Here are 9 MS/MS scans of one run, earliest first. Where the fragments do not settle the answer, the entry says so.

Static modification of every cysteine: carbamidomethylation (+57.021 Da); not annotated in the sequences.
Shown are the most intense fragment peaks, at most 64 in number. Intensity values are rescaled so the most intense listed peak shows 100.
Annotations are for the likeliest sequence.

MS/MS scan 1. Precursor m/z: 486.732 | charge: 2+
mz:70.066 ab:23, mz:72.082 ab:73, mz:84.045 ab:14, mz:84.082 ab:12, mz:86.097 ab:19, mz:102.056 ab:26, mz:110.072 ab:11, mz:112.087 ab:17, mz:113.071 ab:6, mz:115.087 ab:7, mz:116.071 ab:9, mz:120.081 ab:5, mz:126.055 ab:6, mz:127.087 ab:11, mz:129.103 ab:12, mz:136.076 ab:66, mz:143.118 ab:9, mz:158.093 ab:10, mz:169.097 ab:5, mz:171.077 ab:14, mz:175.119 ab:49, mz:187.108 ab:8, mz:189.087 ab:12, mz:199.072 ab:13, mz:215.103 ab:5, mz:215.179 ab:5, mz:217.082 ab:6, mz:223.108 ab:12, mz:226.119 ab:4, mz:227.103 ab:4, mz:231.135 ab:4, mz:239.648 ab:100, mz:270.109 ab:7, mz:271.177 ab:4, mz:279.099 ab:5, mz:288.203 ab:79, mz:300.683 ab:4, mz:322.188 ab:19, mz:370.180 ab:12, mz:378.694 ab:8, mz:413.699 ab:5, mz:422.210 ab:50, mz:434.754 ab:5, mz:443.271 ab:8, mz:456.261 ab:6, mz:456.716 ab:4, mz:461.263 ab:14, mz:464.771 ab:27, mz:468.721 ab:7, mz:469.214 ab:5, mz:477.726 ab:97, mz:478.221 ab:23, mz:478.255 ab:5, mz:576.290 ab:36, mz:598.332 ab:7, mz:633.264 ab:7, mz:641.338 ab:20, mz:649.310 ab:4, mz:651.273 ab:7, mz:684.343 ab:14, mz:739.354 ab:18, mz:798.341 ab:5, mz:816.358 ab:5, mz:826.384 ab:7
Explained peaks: y1 (175.119), y2 (322.188), y5^2 (378.694), y6^2 (422.210), b2 (217.082), b5 (651.273), b6 (798.341), y1-17 (158.093), y3-17 (461.263), y4-17 (576.290), y5-17 (739.354), y5-17^2 (370.180), y6-17 (826.384), y6-17^2 (413.699), b2-18 (199.072), b5-18 (633.264), a1 (102.056), a2 (189.087), precursor-18^2 (477.726), precursor-17^2 (478.221), int YD (279.099), imm E-18 (84.045), imm R-17 (112.087), imm F (120.081), imm Y (136.076)
Top candidate: ESYDRFR, probability 55%; or something else, probability 45%
Precursor neutral mass: 971.449 Da

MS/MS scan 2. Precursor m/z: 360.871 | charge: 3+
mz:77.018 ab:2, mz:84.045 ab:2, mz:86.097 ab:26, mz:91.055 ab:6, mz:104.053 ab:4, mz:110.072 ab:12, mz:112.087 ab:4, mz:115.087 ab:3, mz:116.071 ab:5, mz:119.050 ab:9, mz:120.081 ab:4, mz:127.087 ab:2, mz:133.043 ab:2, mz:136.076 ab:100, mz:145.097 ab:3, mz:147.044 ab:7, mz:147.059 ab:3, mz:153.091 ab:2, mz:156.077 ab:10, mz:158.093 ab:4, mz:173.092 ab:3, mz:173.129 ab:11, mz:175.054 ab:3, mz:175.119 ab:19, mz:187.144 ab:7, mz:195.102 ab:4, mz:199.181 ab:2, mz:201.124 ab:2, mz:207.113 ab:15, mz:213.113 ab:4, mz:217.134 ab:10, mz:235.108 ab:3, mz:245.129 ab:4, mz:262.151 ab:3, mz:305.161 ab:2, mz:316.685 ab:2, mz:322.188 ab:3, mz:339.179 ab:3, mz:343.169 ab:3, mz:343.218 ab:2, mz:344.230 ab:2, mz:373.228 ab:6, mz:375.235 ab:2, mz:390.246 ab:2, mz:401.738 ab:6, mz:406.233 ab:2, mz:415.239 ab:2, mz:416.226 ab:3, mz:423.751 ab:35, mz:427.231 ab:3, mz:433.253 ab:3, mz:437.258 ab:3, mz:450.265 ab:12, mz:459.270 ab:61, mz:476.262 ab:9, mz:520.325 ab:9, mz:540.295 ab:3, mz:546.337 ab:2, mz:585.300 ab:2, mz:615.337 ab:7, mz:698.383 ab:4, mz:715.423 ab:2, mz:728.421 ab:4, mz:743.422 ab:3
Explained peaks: y1 (175.119), y2 (322.188), y4 (476.262), y5^2 (316.685), y6^2 (373.228), y7^2 (423.751), y8^2 (459.270), b2 (235.108), y1-17 (158.093), y2-17 (305.161), y5-17 (615.337), y6-17 (728.421), y7-17^2 (415.239), y8-18^2 (450.265), a2 (207.113), int AT-28 (145.097), int AT (173.092), int PF-28 (217.134), int PF (245.129), imm L/I (86.097), imm R-17 (112.087), imm F (120.081), imm Y (136.076)
Top candidate: YATLRGPFR, probability 99%
Backbone bonds with an ion: 7 of 8; Precursor neutral mass: 1079.591 Da; Order not shown by the fragments: G6-P7

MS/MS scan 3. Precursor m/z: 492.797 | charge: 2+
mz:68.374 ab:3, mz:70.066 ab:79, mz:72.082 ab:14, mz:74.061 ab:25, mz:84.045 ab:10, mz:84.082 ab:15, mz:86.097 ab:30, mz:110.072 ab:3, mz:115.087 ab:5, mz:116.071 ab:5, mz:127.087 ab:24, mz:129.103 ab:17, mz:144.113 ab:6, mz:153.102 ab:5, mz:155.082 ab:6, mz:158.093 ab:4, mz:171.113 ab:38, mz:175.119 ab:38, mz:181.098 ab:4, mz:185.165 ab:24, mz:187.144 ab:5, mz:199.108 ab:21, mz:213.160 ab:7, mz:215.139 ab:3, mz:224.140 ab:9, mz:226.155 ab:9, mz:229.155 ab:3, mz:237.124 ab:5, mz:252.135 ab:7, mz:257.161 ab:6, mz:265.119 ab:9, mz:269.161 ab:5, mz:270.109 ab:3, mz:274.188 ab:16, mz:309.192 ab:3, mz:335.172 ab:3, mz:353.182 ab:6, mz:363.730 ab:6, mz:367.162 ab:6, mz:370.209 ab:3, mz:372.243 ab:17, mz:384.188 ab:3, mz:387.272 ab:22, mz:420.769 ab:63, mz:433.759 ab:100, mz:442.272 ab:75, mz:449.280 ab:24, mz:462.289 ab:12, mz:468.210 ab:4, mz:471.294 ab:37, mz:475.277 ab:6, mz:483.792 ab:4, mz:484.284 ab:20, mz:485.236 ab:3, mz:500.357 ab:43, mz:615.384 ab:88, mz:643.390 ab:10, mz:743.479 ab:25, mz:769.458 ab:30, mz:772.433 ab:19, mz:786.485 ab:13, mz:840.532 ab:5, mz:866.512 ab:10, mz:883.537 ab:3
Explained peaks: y1 (175.119), y6 (643.390), y7 (772.433), b2 (213.160), y1-17 (158.093), a2 (185.165), precursor-18^2 (483.792), precursor-17^2 (484.284), imm V (72.082), imm E-18 (84.045), imm L/I (86.097)
Top candidate: LVEGGLQIR, probability 30%; or something else, probability 70%
Precursor neutral mass: 983.579 Da

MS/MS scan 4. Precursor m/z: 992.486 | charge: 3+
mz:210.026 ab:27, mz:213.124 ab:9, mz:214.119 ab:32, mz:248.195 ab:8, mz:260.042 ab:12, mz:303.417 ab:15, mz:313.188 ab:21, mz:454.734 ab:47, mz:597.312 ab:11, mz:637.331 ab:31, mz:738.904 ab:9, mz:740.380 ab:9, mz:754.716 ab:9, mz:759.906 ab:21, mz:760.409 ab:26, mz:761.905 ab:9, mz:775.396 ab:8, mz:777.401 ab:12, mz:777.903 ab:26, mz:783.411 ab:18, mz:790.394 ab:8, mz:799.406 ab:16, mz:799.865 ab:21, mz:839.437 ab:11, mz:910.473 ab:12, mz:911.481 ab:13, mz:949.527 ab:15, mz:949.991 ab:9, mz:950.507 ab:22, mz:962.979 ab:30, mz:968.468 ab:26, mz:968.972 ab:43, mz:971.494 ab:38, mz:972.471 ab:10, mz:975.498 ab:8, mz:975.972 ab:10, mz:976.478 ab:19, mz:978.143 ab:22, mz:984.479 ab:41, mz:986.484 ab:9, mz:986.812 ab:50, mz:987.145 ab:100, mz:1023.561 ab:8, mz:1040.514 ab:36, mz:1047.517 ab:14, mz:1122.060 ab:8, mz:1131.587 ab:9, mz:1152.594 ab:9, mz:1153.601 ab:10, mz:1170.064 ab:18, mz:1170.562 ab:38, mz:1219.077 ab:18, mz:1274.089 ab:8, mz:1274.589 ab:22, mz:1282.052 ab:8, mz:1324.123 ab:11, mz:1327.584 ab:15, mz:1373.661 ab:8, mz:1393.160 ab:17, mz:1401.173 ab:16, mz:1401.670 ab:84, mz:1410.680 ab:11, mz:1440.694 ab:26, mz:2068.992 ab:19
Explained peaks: y5 (637.331), y7^2 (454.734), y16^2 (968.468), b2 (214.119), b3 (313.188), b10 (1040.514), b21^2 (1170.064), b25^2 (1401.173), y22-17^2 (1274.089), precursor-18^3 (986.484), precursor-17^3 (986.812), y16^2 iso1 (968.972), precursor-17^3 iso1 (987.145), b21^2 iso1 (1170.562), y22-17^2 iso1 (1274.589)
Top candidate: NVVVGGNREDTHYVNANLDRDFTVDR, probability 60%; or something else, probability 40%
Precursor neutral mass: 2974.436 Da

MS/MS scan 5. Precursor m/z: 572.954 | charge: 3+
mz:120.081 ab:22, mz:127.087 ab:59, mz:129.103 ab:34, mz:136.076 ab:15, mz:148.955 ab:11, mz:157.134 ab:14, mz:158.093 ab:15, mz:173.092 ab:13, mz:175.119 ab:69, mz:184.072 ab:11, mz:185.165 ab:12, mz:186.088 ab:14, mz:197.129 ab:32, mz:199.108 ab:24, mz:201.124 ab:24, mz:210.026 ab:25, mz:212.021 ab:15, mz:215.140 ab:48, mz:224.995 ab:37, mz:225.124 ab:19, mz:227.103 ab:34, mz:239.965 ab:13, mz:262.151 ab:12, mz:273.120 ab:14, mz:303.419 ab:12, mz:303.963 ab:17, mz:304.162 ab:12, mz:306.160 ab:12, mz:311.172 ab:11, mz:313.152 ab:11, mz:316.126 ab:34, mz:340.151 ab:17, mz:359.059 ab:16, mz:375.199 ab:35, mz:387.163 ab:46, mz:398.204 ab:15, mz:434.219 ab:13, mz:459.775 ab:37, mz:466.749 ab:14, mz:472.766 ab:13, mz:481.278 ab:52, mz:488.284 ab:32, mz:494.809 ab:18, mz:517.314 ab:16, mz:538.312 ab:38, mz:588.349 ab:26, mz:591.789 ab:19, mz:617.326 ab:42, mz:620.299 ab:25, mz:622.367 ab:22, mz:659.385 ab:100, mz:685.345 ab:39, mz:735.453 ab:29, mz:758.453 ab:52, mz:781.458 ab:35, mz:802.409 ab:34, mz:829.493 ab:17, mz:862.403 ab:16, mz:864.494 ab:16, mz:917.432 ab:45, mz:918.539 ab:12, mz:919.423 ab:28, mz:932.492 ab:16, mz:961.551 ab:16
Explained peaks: y1 (175.119), y2 (306.160), y3 (434.219), y4 (620.299), y6 (862.403), y7 (919.423), b5 (538.312), b6 (685.345), y1-17 (158.093)
Top candidate: RNPLGM[+15.9949]LGNQWQMR, probability 99%
Backbone bonds with an ion: 8 of 13; Precursor neutral mass: 1715.840 Da; Order not shown by the fragments: R1-G5, N9-Q10

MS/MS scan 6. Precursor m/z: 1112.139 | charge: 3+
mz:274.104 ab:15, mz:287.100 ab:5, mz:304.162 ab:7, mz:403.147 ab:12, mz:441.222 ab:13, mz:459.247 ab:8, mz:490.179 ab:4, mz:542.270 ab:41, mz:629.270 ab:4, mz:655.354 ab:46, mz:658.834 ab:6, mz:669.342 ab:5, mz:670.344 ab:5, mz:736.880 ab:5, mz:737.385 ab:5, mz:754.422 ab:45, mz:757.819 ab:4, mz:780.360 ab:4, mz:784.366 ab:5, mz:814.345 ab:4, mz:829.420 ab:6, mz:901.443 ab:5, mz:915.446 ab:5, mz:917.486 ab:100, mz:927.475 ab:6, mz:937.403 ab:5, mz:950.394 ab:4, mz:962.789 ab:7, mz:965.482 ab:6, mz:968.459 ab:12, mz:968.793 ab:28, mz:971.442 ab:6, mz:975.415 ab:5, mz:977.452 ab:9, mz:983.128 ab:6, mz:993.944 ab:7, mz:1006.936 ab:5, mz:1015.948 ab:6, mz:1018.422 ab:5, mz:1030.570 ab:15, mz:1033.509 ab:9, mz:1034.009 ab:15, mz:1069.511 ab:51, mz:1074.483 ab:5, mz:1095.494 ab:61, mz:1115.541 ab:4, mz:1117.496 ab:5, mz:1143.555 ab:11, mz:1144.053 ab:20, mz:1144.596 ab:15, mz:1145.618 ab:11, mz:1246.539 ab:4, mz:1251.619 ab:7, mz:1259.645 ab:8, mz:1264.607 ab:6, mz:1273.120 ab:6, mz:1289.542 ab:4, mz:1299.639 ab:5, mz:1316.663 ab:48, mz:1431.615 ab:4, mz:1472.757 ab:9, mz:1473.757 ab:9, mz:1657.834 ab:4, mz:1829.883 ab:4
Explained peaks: no ion series assigned
Top candidate: no reliable match
Precursor neutral mass: 3333.395 Da

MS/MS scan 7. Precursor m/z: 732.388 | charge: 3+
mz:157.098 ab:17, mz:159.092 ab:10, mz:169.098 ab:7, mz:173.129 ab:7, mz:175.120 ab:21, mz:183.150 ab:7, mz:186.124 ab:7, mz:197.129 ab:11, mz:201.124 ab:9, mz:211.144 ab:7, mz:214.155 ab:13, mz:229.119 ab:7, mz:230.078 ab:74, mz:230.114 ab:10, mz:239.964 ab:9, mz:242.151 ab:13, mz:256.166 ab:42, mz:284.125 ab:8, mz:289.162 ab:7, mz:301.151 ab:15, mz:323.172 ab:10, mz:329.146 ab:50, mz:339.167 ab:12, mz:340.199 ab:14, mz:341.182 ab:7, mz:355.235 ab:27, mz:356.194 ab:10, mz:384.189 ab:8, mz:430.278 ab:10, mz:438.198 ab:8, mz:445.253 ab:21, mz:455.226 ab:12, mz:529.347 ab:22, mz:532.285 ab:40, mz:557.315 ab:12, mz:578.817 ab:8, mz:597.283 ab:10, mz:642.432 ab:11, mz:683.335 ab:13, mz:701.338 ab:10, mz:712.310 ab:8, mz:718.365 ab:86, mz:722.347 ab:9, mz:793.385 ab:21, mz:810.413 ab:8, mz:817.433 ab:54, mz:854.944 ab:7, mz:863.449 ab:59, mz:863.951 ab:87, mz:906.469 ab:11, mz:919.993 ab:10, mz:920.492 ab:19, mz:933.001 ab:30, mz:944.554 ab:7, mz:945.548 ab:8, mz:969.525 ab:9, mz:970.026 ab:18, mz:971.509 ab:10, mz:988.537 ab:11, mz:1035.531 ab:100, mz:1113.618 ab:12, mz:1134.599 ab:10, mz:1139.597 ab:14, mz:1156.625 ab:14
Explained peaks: no ion series assigned
Top candidate: not identified
Precursor neutral mass: 2194.142 Da

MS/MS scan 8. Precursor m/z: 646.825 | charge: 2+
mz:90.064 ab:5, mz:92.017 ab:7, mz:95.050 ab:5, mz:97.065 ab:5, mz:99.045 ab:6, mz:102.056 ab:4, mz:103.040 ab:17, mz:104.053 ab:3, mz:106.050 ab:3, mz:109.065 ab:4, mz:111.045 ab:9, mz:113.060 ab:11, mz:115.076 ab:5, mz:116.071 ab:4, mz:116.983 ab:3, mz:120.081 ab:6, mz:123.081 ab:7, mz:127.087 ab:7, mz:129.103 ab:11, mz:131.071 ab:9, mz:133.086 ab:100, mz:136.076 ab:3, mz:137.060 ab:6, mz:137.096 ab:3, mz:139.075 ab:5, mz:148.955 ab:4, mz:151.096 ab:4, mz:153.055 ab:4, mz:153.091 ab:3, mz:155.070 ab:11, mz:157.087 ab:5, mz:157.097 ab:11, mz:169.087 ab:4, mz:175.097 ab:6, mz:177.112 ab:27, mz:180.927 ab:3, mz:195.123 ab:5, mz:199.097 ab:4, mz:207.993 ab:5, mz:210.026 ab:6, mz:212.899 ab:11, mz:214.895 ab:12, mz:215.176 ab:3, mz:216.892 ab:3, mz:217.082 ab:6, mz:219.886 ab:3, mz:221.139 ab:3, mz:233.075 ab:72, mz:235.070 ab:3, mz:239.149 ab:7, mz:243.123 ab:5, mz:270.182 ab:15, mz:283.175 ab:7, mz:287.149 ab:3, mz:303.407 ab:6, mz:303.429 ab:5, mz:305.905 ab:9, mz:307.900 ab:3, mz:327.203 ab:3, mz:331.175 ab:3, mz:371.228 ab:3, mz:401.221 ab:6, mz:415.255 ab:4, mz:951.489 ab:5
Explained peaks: no ion series assigned
Top candidate: no peptide assigned
Precursor neutral mass: 1291.635 Da

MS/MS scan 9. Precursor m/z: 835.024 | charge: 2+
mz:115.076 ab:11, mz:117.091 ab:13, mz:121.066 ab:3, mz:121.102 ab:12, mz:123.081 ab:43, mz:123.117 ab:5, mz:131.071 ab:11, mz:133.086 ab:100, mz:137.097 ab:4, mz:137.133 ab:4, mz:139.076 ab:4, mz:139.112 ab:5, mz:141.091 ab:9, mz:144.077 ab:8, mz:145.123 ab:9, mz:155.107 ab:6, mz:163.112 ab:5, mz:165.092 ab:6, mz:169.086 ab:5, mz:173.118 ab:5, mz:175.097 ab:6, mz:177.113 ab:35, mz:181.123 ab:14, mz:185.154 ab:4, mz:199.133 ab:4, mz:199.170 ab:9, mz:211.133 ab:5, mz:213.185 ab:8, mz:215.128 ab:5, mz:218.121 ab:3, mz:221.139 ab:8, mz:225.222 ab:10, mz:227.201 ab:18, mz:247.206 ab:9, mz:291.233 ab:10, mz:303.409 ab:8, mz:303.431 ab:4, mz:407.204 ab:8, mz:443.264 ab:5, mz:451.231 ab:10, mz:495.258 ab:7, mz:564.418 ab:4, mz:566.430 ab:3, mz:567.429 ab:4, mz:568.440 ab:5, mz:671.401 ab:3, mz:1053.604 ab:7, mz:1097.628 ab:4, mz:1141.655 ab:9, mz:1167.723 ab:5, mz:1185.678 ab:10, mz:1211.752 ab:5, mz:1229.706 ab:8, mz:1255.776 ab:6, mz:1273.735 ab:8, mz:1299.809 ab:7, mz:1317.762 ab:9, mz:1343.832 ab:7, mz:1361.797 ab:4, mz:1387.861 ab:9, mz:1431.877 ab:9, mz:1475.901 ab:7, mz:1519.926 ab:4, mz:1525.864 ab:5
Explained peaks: no ion series assigned
Top candidate: unknown
Precursor neutral mass: 1668.033 Da

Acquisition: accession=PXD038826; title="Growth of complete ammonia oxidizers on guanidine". Sample: Candidatus Nitrospira inopinata. The proteins underwent trypsin digestion. Note that the data were acquired on Q Exactive HF with HCD fragmentation.